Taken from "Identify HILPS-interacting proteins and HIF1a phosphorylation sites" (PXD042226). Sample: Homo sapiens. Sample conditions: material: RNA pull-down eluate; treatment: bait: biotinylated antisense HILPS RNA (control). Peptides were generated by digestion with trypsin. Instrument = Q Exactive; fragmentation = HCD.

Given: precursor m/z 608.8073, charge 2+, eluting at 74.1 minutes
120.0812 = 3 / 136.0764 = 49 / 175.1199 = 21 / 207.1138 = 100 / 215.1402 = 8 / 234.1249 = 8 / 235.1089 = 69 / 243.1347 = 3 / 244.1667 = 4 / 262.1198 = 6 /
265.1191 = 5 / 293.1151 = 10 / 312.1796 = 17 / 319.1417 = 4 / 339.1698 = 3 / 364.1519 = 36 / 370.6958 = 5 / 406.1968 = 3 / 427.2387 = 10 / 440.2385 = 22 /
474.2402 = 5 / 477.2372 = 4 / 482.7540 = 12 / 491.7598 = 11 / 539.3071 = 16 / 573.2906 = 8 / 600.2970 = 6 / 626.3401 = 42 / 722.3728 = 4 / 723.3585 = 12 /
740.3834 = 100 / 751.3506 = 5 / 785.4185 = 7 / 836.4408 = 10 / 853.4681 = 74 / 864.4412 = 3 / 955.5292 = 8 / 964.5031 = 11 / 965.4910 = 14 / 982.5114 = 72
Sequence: AYELNSVQHR [99%]
Mods: none | Error: +0.3 ppm | Share of listed intensity explained: 93% | Bonds covered: 9 of 9 | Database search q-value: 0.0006 | Measured neutral mass: 1215.600 Da | Peptide ends: one end was not made by the enzyme
Assignments: [(740.3834, "y6"), (207.1138, "a2"), (853.4681, "y7"), (982.5114, "y8"), (235.1089, "b2"), (136.0764, "immonium Y"), (626.3401, "y5"), (364.1519, "b3"), (440.2385, "y3"), (175.1199, "y1"), (312.1796, "y2"), (539.3071, "y4"), (965.4910, "y8-NH3"), (723.3585, "y6-NH3"), (482.7540, "y8-H2O^2"), (491.7598, "y8^2"), (964.5031, "y8-H2O"), (293.1151, "internal YE"), (427.2387, "y7^2"), (836.4408, "y7-NH3"), (215.1402, "internal EL-CO"), (573.2906, "y9^2"), (600.2970, "prec-NH3^2"), (265.1191, "internal YE-CO"), (370.6958, "y6^2"), (477.2372, "b4"), (722.3728, "y6-H2O"), (406.1968, "internal YEL"), (243.1347, "internal EL")]